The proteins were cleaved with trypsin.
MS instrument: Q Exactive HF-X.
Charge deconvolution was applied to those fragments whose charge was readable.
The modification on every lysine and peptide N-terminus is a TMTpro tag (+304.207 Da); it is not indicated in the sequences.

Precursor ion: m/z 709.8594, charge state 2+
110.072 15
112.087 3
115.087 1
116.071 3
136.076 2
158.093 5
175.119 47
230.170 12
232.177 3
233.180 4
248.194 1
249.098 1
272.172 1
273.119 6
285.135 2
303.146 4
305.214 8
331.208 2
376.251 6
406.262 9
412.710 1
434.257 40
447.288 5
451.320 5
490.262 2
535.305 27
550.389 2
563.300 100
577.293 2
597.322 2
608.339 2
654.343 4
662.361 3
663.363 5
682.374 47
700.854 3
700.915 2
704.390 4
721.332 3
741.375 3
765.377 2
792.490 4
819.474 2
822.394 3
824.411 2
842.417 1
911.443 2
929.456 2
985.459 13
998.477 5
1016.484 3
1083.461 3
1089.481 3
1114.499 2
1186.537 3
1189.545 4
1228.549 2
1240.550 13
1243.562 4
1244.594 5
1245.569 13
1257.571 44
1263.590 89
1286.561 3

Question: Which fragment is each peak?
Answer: 175.119 y1 +R; 490.262 y4 +SID; 577.293 y5 +S; 765.377 y7 +ST; 822.394 y8 +G; 985.459 y9 +Y; 434.257 b1 +E; 597.322 b2 +Y; 654.343 b3 +G; 741.375 b4 +S; 842.417 b5 +T; 929.456 b6 +S; 1016.484 b7 +S; 1244.594 b9 +ID; 158.093 y1-17; 273.119 y2-17; 824.411 b5-18; 911.443 b6-18; 998.477 b7-18; 406.262 a1; 700.854 precursor-18^2+; 112.087 imm. R-17; 136.076 imm. Y; 305.214 whole tag

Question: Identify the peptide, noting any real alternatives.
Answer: EYGSTSSIDR (prob. 99%)

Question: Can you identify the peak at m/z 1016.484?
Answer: That peak, m/z 1016.484, is b7: the first 7 residues (EYGSTSS), charge 1+.

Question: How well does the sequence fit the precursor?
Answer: The error is +2.3 ppm relative to the theoretical m/z of 709.8578.

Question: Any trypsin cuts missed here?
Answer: It has none.

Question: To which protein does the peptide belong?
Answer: Signal-induced proliferation-associated 1-like protein 2 (SIPA1L2, Q9P2F8), residues 191 to 200.